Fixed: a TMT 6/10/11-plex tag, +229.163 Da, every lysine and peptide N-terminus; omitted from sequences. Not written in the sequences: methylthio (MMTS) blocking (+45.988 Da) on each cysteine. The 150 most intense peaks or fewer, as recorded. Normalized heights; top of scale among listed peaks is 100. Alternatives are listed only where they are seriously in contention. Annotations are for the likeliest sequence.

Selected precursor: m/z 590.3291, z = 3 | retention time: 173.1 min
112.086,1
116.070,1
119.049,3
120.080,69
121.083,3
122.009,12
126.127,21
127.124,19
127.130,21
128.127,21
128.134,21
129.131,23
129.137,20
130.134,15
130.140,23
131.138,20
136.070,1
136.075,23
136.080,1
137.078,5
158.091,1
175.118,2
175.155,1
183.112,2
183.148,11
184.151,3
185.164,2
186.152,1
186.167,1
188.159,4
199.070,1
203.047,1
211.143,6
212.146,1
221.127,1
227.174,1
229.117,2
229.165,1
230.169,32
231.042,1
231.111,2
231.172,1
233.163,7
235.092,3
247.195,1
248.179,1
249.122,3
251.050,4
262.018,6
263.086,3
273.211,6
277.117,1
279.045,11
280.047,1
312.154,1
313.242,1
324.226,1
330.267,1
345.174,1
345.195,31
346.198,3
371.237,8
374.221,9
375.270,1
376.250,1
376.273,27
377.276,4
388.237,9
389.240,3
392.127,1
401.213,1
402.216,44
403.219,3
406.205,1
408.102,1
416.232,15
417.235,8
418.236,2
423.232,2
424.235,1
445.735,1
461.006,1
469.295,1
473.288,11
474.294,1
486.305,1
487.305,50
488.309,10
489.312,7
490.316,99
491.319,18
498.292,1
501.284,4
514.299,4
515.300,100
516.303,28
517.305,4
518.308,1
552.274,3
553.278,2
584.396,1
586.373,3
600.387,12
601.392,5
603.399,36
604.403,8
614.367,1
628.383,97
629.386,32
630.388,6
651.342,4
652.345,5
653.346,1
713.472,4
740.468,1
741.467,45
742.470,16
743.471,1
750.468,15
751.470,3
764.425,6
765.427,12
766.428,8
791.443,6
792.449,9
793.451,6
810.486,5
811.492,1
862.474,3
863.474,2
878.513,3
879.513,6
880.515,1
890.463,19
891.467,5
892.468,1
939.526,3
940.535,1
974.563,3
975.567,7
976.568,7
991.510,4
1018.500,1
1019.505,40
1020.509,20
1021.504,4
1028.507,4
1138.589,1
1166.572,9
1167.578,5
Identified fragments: 120.080 imm F | 121.083 imm F iso1 | 126.127 tag reporter | 127.124 tag reporter | 127.130 tag reporter | 128.127 tag reporter | 128.134 tag reporter | 129.131 tag reporter | 129.137 tag reporter | 130.134 tag reporter | 130.140 tag reporter | 131.138 tag reporter | 227.174 internal II | 230.169 intact tag | 231.172 intact tag iso1 | 235.092 internal LC-CO | 249.122 internal EF-CO | 251.050 internal CE-CO | 263.086 internal LC | 277.117 internal EF | 279.045 internal CE | 280.047 internal CE iso1 | 345.195 b1 | 346.198 b1 iso1 | 374.221 a2 | 376.273 y1 | 377.276 y1 iso1 | 392.127 internal LCE | 402.216 b2 | 403.219 b2 iso1 | 473.288 y2-NH3 | 474.294 y2-NH3 iso1 | 487.305 a3 | 488.309 a3 iso1 | 490.316 y2 | 491.319 y2 iso1 | 515.300 b3 | 516.303 b3 iso1 | 517.305 b3 iso2 | 518.308 b3 iso3 | 586.373 y3-NH3 | 600.387 a4 | 601.392 a4 iso1 | 603.399 y3 | 604.403 y3 iso1 | 628.383 b4 | 629.386 b4 iso1 | 630.388 b4 iso2 | 713.472 a5 | 741.467 b5 | 742.470 b5 iso1 | 743.471 b5 iso2 | 750.468 y4 | 751.470 y4 iso1 | 862.474 y5-NH3 | 863.474 y5-NH3 iso1 | 879.513 y5 | 880.515 y5 iso1 | 890.463 b6 | 891.467 b6 iso1 | 892.468 b6 iso2 | 991.510 a7 | 1019.505 b7 | 1020.509 b7 iso1 | 1021.504 b7 iso2 | 1028.507 y6 | 1166.572 b8 | 1167.578 b8 iso1
Proposed sequence: DGIILCEFINK
Conf.: 99%
Modifications: only the fixed ones
Formula: C74[13C]8H135N15[15N]2O21S2
Precursor mass error: -0.8 ppm
Intensity explained: 81%
Backbone bonds with an ion: 10 of 10
Measured neutral mass: 1767.965 Da
Stretches of unproven order: none
Probable second peptide in the scan: DAVIYPILVEFTR (3+, m/z 589.01): 175.118 y1 | 416.232 b2 | 423.232 y3 | 552.274 y4 | 651.342 y5 | 764.425 y6 | 791.443 b5 | 974.563 y8

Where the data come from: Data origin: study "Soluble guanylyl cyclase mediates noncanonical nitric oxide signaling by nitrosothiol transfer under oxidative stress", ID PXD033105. Organisms in this study: Mus musculus and Rattus norvegicus. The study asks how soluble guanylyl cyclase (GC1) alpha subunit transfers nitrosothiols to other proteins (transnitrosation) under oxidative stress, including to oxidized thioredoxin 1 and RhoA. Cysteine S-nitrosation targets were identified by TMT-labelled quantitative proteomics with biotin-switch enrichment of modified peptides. The digesting enzyme was trypsin. The spectra were recorded on Q Exactive HF.